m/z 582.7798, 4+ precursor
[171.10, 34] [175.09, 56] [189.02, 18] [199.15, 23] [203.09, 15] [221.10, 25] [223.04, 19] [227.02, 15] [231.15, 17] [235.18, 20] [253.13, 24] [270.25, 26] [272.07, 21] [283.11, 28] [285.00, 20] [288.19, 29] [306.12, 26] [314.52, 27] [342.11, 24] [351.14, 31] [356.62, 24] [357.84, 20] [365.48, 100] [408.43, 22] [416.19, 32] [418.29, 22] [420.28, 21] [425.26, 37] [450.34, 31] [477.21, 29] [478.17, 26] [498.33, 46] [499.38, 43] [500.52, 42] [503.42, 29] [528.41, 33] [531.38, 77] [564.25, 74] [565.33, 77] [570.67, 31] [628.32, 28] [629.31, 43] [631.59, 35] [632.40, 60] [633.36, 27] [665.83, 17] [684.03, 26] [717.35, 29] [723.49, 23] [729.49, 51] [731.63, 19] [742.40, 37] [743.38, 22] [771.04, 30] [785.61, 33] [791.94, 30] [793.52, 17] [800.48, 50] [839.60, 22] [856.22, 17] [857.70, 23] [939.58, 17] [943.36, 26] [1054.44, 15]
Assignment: RINN(+0.98)EDNSQFKDHPTLNER [toss-up, 40%]; or RIN(+0.98)NEDNSQFKDHPTLNER [long shot, 25%]; or RINNEDNSQ(+0.98)FKDHPTLNER [long shot, 15%]; or RINNEDN(+0.98)SQFKDHPTLNER [long shot, 5%]
Positional isomers that this scan does not fully resolve.
Peak annotations under the best match: y6 2+ = 365.48 | y4 = 531.38 | y5 = 632.40 | y1 = 175.09 | y6 = 729.49 | b13 2+ = 800.48 | y10 2+ = 629.31 | b11 3+ = 450.34 | b5 = 628.32 | y5 M+1 = 633.36 | y11-H2O 2+ = 684.03 | b2 = 270.25 | y3 = 418.29 | y13 2+ = 793.52

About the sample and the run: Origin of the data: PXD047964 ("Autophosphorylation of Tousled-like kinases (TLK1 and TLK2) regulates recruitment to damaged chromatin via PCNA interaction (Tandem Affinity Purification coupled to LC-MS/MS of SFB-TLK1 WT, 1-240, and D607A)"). Sample: Homo sapiens. Conditions of this sample: strain: HEK293T; material: cells; treatment: tandem affinity purification with SFB-TLK1 bait; extract: streptavidin and S-protein affinity purified complexes. Proteolysis was carried out with trypsin. The measurements were made on Orbitrap Fusion Lumos. Fragment masses are of low resolution, good to about 0.5 m/z.